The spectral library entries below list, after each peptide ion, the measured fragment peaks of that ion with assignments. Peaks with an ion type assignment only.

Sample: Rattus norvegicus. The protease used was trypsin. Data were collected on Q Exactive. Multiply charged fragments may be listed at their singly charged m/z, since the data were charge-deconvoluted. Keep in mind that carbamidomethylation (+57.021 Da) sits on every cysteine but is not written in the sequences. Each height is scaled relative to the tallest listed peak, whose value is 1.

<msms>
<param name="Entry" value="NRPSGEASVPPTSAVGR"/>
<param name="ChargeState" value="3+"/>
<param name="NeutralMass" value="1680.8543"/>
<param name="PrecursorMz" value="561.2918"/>
<mz>898.425 870.445 799.372 784.430 781.359 712.332 687.375 641.299 590.325 489.279 454.232 391.179 271.150 258.143 254.124 195.112 185.092 175.119 171.112 157.097 143.118 129.102</mz>
<height>0.12 0.31 0.18 1.00 0.21 0.07 0.45 0.09 0.07 0.04 0.03 0.03 0.04 0.03 0.04 0.03 0.05 0.17 0.06 0.05 0.07 0.11</height>
<label>"b9" "a9" "b8" "y8" "b8-H2O" "b7" "y7" "b6" "y6" "y5" "int. PPTSA" "b8-H2O(2+)" "b2" "int. ASV" "b2-NH3" "int. PP" "int. PS" "y1" "int. AV" "int. VG" "int. AV-CO" "int. VG-CO"</label>
</msms>
Posterior probability: 99%

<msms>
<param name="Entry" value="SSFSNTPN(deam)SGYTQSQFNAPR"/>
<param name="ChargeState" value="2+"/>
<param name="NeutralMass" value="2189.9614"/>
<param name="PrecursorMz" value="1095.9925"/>
<mz>1668.759 1567.708 1549.694 1470.660 1355.628 1268.595 1211.571 1048.512 947.458 825.883 819.409 784.360 732.379 624.263 604.320 520.202 505.207 457.251 450.197 409.170 391.160 349.150 343.208 331.141 322.140 304.129 303.129 300.118 285.117 272.170 255.144 235.107 216.097 213.087 207.112 202.081 175.119 175.070 157.059</mz>
<height>0.02 1.00 0.13 0.26 0.33 0.20 0.05 0.20 0.09 0.03 0.11 0.17 0.05 0.07 0.08 0.02 0.02 0.05 0.02 0.03 0.02 0.02 0.10 0.02 0.02 0.10 0.06 0.02 0.02 0.13 0.02 0.04 0.05 0.01 0.02 0.04 0.04 0.03 0.01</height>
<label>"y15" "y14" "y14-H2O" "y13" "y12" "y11" "y10" "y9" "y8" "y15-H2O(2+)" "y7" "y14(2+)" "y6" "b6" "y5" "int. PN(deam)SGY" "b5-H2O" "y4" "int. FSNT" "b4" "b4-H2O" "int. FSN" "y3" "int. FSN-H2O" "b3" "b3-H2O" "int. SNT" "int. PN(deam)S" "int. SNT-H2O" "y2" "y2-NH3" "int. SF" "int. NT" "int. PN(deam)" "int. SF-CO" "int. SN" "y1" "b2" "b2-H2O"</label>
</msms>
Posterior probability: 99%